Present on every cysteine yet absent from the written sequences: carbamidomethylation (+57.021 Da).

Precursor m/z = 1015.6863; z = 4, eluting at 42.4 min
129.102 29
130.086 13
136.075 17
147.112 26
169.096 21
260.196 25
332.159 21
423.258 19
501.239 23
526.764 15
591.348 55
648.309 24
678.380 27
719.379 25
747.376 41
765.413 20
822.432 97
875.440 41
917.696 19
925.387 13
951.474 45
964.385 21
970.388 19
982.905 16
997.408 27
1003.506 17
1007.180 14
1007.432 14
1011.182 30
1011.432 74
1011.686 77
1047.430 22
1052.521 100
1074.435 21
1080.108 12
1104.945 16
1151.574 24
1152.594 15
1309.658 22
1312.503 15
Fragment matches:
  147.112 y1 +K
  260.196 y2 +L
  423.258 y3 +Y
  591.348 y5 +PA
  678.380 y6 +S
  765.413 y7 +S
  822.432 y8 +G
  951.474 y9 +E
  1052.521 y10 +T
  526.764 y10++
  1309.658 y13 +GTV
  501.239 b4
  648.309 b5 +F
  747.376 b6 +V
  875.440 b7 +Q
  925.387 b16++
  982.905 b17++ +D
  1047.430 b18++ +E
  1104.945 b19++ +D
  917.696 b24+++
  970.388 b26+++ +GT
  1080.108 b29+++ +VTE
  129.102 y1-H2O
  130.086 y1-NH3
  719.379 a6
  1011.182 precursor-H2O++++
  1011.432 precursor-NH3++++
  169.096 internal PA
  332.159 internal PAY
  136.075 immonium Y
  1011.686 precursor-NH3++++ isotope
Proposed sequence: TRNEFVQKGEADDEDDDEDGQDNQGTVTEGSSPAYLK, confident
Mods: none
Theoretical neutral mass: 4058.7373 Da
Precursor mass error: -5.2 ppm
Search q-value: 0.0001
Source protein: Protein polybromo-1 (PBRM1, Q86U86)
Protein's organism: Homo sapiens
Measured neutral mass: 4058.716 Da

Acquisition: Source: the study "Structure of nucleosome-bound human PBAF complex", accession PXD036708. The sample originates from Homo sapiens. The sample: strain: Expi293F; material: purified recombinant PBAF complex bound to acetylated nucleosome; treatment: DSS cross-linking with ADP-BeF3. Digestion was done with trypsin. Spectra were acquired by HCD fragmentation; the instrument was Q Exactive.